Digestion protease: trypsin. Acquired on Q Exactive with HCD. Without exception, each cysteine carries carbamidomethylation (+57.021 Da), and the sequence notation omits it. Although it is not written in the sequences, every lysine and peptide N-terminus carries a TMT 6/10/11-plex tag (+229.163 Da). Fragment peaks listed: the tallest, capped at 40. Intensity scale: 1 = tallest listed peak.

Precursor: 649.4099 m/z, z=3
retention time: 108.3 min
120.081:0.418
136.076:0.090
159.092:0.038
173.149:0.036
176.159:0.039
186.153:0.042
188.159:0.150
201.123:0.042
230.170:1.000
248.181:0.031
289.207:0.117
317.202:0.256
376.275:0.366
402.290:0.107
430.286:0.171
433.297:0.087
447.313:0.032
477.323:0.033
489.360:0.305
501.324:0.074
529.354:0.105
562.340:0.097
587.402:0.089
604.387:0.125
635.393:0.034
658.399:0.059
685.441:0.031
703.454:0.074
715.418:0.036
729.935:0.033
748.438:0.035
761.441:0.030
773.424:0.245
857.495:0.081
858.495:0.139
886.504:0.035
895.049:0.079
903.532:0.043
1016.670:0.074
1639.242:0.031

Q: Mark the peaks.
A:
* 376.275 = y1 +K
* 489.360 = y2 +L
* 604.387 = y3 +D
* 703.454 = y4 +V
* 587.402 = y6++ +LK
* 317.202 = b1 +S
* 430.286 = b2 +I
* 529.354 = b3 +V
* 658.399 = b4 +E
* 773.424 = b5 +D
* 886.504 = b6 +L
* 685.441 = y4-H2O
* 289.207 = a1
* 402.290 = a2
* 715.418 = int(EDLK)
* 230.170 = tag ion

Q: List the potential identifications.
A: SIVEDLKVDLK
Conf.: 0.99
Also possible: none found

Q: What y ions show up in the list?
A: y1, y2, y3, y4 and y6.

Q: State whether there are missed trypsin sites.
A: Yes: after K7 (1 in all).